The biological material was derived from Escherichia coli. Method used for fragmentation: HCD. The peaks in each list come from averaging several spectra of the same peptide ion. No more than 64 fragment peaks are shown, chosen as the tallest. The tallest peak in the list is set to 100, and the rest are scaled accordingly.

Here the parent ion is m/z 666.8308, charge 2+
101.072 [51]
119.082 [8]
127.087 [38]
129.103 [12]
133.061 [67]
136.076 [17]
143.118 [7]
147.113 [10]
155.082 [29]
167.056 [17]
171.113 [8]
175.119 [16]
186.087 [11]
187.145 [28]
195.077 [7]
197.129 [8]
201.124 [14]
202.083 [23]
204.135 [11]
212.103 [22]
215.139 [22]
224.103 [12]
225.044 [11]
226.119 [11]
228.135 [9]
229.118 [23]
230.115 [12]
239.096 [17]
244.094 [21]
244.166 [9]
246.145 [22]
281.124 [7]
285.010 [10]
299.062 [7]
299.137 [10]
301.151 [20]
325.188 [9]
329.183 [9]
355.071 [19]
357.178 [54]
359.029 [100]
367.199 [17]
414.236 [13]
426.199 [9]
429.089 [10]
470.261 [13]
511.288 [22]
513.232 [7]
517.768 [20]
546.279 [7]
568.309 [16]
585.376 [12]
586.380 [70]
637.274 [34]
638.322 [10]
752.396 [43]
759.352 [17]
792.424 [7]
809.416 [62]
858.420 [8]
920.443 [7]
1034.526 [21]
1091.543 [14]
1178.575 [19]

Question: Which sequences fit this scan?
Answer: GPSGPQGPSGPPGPK(+15.99)
Match probability: 99%
Not ruled out: none

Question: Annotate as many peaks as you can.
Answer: 414.236 -> y4+; 511.288 -> y5+; 568.309 -> y6+; 752.396 -> y8+; 809.416 -> y9+; 1034.526 -> y11+; 517.768 -> y11++; 1091.543 -> y12+; 546.279 -> y12++; 1178.575 -> y13+; 638.322 -> y14++; 155.082 -> b2+; 299.137 -> b4+; 920.443 -> y10-NH3+; 224.103 -> b3-H2O+; 281.124 -> b4-H2O+; 127.087 -> a2+; 101.072 -> immonium Q

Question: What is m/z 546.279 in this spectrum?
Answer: The ion observed at m/z 546.279 is y12++. It represents the last 12 residues (GPQGPSGPPGPK), charge 2+.

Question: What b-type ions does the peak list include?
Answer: b2 and b4.

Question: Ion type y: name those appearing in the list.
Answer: y4, y5, y6, y8, y9, y11, y12, y13 and y14.